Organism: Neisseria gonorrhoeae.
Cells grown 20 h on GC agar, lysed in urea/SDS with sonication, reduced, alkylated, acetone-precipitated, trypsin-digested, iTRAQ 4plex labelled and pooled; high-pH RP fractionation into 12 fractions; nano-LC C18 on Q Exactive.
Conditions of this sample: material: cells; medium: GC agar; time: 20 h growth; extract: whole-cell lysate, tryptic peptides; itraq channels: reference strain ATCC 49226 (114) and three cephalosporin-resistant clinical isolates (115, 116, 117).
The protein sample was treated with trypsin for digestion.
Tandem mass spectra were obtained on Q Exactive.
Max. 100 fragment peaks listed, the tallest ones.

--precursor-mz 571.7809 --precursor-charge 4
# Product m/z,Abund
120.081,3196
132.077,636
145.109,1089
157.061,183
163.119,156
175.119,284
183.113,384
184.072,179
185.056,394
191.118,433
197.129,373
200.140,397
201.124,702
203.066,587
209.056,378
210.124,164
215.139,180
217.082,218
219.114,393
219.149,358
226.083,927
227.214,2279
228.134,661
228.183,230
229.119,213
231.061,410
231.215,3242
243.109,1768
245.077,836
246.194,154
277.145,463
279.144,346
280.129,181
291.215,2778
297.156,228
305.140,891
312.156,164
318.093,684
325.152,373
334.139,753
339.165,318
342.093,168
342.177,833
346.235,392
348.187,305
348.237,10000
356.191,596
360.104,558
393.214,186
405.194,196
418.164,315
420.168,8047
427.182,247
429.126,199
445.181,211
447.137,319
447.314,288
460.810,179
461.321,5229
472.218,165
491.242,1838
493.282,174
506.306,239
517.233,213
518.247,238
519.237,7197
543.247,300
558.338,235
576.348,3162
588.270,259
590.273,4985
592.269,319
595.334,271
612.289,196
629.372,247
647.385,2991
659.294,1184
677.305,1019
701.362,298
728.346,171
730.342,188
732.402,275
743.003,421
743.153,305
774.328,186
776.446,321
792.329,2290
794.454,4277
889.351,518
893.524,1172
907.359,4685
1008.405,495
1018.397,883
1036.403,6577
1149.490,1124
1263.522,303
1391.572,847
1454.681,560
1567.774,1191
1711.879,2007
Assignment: (itraq4)-C(cam)DVASDDEINQVFADLGK(itraq4) [99%]
Modified residues: an iTRAQ 4-plex tag on the N-terminus, carbamidomethylation on C1 and an iTRAQ 4-plex tag on K18 | Formula: C91[13C]6H154N24[15N]2O35S | Theoretical neutral mass: 2283.0933 Da | Mass error: +0.5 ppm | Matched intensity: 79% | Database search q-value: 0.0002 | From protein: Enoyl-[acyl-carrier-protein] reductase [NADH] (fabI, A0A1D3INF0) | Location: 63-80 | Organism: Neisseria gonorrhoeae | Observed mass: 2283.094 Da
Fragment assignments: 120.081 imm(F), 145.109 whole tag, 185.056 int(SD-H2O), 191.118 int(FA-CO), 200.140 int(IN-CO), 201.124 int(DL-CO), 203.066 int(SD), 217.082 int(DE-CO), 219.114 int(FA), 228.134 int(IN), 229.119 int(DL), 231.061 int(DD), 243.109 int(NQ), 245.077 int(DE), 277.145 a1, 291.215 y1, 305.140 b1, 318.093 int(SDD), 334.139 int(FAD), 342.093 int(DDE-H2O), 342.177 int(NQV), 348.237 y2, 356.191 int(INQ), 360.104 int(DDE), 420.168 b2, 447.137 int(SDDE), 461.321 y3, 491.242 a3, 519.237 b3, 558.338 y4-H2O, 576.348 y4, 590.273 b4, 629.372 y5-H2O, 647.385 y5, 659.294 b5-H2O, 677.305 b5, 774.328 b6-H2O, 776.446 y6-H2O, 792.329 b6, 794.454 y6, 889.351 b7-H2O, 893.524 y7, 907.359 b7, 1008.405 a8, 1018.397 b8-H2O, 1036.403 b8, 1149.490 b9, 1263.522 b10